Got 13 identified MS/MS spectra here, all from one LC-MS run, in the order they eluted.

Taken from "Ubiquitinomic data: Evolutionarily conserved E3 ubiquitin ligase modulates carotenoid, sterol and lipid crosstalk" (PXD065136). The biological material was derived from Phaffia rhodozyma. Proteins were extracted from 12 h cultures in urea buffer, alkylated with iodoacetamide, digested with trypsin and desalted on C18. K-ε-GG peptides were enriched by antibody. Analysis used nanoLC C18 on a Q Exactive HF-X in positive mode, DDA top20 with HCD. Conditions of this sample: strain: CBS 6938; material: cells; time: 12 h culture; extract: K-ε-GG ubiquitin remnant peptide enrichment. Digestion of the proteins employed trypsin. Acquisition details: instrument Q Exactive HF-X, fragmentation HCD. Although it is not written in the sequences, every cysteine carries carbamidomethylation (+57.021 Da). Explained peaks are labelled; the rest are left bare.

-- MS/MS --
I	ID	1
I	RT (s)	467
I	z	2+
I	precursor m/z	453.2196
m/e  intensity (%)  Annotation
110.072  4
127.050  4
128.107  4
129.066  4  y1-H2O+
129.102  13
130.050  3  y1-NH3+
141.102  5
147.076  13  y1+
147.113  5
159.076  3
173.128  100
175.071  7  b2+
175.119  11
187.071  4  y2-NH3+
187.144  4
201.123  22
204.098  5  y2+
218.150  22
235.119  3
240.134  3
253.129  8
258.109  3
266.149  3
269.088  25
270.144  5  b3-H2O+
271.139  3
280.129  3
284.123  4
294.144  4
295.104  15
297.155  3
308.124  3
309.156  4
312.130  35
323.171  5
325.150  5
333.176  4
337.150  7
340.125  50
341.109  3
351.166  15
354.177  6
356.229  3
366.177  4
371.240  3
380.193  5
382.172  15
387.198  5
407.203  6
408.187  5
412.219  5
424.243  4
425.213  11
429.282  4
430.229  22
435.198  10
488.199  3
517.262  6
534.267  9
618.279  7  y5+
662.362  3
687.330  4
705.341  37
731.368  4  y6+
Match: SSLK(gg)GDGQ (prob. 90%)
Modified residues: a diglycine remnant of ubiquitin on K4 | Cleavages seen: 4 of 7 | Measured neutral mass: 904.425 Da

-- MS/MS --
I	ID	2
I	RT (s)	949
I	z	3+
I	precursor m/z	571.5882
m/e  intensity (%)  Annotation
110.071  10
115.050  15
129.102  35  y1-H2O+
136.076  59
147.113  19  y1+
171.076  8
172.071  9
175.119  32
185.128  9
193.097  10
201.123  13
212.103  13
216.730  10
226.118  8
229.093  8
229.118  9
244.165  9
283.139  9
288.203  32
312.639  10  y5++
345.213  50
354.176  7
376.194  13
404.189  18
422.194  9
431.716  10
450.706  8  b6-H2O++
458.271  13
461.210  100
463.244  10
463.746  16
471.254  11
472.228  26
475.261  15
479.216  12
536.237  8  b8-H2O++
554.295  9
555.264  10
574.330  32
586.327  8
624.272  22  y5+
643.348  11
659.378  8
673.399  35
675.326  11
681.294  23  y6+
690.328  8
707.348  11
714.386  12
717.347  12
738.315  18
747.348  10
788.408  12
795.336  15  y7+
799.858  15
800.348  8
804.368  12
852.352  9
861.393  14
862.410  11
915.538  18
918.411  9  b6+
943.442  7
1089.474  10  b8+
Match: CLWEK(gg)SNGM(ox)SWGK (prob. 90%)
Modified residues: a diglycine remnant of ubiquitin on K5 and oxidation on M9 | Cleavages seen: 4 of 12 | Measured neutral mass: 1711.743 Da

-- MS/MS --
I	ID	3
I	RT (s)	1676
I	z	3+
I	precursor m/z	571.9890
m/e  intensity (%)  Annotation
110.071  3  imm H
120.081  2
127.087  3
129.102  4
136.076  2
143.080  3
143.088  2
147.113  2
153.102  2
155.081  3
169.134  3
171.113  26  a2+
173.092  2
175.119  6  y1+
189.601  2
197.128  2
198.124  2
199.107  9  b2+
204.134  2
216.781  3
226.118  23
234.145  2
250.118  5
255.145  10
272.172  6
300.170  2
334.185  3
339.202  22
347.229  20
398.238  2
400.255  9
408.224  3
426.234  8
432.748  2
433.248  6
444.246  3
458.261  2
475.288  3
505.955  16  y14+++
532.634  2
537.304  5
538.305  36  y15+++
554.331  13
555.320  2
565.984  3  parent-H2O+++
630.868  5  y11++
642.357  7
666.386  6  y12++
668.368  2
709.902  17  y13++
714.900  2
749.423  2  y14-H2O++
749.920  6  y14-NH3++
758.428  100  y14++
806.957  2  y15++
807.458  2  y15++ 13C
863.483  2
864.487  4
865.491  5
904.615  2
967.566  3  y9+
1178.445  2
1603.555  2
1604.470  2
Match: TPPSAHRPLALQAQAR (prob. 90%)
Modified residues: none | Cleavages seen: 7 of 15 | Measured neutral mass: 1712.945 Da

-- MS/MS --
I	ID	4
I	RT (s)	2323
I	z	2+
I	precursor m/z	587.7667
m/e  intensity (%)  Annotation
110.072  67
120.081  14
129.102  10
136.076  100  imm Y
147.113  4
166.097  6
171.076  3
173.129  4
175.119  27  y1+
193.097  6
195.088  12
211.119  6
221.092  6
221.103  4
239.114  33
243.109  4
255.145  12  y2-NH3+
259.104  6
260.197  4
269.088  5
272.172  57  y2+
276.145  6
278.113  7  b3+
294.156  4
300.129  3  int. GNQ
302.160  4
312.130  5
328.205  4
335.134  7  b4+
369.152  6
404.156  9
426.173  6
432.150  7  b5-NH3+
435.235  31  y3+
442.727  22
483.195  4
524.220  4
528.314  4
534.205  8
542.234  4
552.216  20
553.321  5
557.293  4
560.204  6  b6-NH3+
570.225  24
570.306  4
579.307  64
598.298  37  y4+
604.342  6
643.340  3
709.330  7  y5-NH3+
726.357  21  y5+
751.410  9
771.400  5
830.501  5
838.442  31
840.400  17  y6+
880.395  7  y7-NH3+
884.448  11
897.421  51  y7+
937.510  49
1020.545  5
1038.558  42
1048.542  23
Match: GGYGNQYYPR (prob. 99%)
Modified residues: none | Cleavages seen: 7 of 9 | Measured neutral mass: 1173.519 Da
Apparently also in the isolation window: HTVSFSTLQR/2 at m/z 588.31, with b2+ = 239.114, y5+ = 604.342, y6+ = 751.410, y7+ = 838.442, y8+ = 937.510, y9+ = 1038.558

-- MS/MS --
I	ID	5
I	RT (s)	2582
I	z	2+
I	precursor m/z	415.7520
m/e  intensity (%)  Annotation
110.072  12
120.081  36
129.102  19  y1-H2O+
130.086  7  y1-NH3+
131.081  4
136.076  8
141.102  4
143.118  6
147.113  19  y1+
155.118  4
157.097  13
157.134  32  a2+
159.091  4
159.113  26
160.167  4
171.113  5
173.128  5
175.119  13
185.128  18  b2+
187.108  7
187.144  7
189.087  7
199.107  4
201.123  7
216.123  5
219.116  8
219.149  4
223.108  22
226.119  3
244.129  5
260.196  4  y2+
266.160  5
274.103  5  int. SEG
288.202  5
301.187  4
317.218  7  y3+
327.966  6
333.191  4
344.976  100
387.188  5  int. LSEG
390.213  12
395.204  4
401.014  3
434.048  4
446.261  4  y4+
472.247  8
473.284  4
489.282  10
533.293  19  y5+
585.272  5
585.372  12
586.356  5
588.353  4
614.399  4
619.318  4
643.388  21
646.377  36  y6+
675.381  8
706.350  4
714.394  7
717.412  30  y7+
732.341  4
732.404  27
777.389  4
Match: LALSEGIK (prob. 99%)
Modified residues: none | Cleavages seen: 7 of 7 | Measured neutral mass: 829.489 Da
Apparently also in the isolation window: VGSVVGWK/2 at m/z 416.24, with b2+ = 157.097, b3+ = 244.129, y2+ = 333.191, y3+ = 390.213, y4+ = 489.282, y5+ = 588.353, y6+ = 675.381, y7+ = 732.404

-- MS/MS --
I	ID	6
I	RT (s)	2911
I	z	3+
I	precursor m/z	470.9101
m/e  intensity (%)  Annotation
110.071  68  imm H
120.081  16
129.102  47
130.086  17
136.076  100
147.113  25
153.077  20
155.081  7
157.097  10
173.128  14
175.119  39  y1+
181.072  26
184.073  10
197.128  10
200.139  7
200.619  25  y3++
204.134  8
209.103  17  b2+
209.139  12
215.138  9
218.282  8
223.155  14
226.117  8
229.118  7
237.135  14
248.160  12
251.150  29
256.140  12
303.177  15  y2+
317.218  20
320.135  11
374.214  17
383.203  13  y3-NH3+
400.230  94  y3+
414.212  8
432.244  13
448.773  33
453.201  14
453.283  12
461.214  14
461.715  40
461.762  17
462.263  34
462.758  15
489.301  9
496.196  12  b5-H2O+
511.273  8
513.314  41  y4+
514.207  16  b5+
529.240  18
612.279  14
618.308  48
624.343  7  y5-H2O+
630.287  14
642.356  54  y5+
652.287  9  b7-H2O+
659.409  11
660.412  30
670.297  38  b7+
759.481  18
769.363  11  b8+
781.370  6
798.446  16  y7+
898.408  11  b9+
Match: AHSSMVGVELPQR (prob. 99%)
Modified residues: none | Cleavages seen: 9 of 12 | Measured neutral mass: 1409.708 Da

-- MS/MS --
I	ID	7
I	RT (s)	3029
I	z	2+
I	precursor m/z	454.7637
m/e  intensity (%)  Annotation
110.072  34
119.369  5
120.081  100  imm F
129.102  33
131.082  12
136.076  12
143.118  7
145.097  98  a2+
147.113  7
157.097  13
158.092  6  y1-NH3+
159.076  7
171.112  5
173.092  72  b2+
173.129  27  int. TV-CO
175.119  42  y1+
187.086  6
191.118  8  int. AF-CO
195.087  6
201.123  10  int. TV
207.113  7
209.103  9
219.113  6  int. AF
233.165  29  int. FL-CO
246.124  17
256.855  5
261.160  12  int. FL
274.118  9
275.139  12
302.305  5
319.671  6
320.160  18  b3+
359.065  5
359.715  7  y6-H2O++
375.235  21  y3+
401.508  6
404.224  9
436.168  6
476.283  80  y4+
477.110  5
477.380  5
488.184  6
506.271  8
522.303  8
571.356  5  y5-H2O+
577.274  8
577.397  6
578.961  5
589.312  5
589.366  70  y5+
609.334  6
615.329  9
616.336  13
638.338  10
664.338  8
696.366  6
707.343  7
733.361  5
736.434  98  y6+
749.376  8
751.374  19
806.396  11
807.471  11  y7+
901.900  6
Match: TAFLTTVR (prob. 99%)
Modified residues: none | Cleavages seen: 6 of 7 | Measured neutral mass: 907.513 Da

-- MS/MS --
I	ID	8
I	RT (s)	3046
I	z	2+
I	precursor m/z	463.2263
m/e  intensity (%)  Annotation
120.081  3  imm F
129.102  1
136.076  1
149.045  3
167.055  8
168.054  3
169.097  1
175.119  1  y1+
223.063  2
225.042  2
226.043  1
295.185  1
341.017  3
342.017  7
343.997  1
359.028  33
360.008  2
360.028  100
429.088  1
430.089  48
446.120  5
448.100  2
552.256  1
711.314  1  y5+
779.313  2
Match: LTMFEER (prob. 90%)
Modified residues: none | Cleavages seen: 2 of 6 | Measured neutral mass: 924.438 Da

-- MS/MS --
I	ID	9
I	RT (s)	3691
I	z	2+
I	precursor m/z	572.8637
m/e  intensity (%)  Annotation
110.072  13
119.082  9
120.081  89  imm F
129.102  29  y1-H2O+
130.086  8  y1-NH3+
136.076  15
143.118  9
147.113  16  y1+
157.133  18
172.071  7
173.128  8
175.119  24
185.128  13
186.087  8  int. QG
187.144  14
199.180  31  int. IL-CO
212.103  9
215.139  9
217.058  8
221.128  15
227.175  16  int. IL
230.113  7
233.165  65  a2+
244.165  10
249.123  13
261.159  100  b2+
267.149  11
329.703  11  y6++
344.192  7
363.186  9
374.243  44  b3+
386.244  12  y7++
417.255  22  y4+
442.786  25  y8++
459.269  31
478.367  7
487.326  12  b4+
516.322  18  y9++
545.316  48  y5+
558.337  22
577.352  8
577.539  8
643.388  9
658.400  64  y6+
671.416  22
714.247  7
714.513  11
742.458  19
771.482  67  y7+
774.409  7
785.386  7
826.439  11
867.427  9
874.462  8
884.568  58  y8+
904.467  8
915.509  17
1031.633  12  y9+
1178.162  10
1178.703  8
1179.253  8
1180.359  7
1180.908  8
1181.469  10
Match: IFILIQGGRK (prob. 99%)
Modified residues: none | Cleavages seen: 7 of 9 | Measured neutral mass: 1143.713 Da

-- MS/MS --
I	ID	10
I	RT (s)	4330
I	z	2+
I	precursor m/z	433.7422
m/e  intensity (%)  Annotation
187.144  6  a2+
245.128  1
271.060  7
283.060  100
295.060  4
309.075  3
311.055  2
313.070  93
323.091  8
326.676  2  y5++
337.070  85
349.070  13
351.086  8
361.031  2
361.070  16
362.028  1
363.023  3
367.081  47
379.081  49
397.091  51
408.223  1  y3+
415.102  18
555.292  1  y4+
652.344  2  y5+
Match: TIPFFNK (prob. 90%)
Modified residues: none | Cleavages seen: 3 of 6 | Measured neutral mass: 865.470 Da

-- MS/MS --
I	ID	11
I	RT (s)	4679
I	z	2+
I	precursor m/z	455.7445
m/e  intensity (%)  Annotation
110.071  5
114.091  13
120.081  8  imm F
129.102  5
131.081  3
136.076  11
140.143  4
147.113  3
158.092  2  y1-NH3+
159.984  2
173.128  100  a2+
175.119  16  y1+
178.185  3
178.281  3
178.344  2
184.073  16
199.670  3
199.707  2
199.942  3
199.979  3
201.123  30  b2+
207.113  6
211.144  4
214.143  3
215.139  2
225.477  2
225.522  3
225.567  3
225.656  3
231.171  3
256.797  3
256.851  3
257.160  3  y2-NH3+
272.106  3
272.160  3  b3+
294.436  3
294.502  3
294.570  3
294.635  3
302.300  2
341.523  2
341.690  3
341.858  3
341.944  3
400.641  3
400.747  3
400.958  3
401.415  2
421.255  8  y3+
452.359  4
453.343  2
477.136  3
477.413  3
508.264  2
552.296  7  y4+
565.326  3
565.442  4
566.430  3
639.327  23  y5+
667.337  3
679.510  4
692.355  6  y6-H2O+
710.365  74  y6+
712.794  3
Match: SLASMFVR (prob. 99%)
Modified residues: none | Cleavages seen: 5 of 7 | Measured neutral mass: 909.474 Da

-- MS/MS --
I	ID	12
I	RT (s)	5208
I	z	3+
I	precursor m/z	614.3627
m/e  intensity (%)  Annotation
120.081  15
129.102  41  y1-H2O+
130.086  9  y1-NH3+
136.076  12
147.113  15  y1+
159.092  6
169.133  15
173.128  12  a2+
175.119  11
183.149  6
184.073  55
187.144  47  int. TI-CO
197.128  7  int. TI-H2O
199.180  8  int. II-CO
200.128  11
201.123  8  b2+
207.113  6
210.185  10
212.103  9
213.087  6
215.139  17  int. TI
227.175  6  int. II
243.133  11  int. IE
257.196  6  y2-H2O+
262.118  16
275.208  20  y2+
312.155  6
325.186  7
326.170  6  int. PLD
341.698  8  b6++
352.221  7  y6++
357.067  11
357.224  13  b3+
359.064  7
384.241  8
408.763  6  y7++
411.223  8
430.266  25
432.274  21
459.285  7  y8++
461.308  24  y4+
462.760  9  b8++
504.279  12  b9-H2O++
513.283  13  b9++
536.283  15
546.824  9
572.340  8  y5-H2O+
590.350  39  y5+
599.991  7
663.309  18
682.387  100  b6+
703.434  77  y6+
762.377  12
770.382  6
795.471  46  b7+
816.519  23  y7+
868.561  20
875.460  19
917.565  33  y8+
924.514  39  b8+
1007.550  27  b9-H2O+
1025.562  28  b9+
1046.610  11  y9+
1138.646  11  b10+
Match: SIRPLDIETIIESVKK (prob. 99%)
Modified residues: none | Cleavages seen: 11 of 15 | Measured neutral mass: 1840.066 Da

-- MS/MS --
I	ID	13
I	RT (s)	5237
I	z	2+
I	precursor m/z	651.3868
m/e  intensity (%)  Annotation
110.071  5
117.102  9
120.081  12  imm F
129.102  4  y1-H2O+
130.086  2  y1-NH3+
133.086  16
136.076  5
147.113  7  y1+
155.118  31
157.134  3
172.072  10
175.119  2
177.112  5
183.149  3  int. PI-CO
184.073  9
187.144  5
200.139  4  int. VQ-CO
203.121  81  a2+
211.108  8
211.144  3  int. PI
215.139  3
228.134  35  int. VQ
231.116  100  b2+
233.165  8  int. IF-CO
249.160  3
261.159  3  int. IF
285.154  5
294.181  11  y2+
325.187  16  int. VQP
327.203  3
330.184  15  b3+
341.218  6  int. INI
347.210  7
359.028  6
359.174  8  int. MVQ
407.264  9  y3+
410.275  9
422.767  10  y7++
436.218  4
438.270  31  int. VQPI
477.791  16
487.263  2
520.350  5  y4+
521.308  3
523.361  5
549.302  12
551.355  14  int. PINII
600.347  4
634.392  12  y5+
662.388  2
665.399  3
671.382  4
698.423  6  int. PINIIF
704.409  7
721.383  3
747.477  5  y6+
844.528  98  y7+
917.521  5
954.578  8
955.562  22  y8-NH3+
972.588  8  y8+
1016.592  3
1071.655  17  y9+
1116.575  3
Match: VMVQPINIIFK (prob. 99%)
Modified residues: none | Cleavages seen: 9 of 10 | Measured neutral mass: 1300.759 Da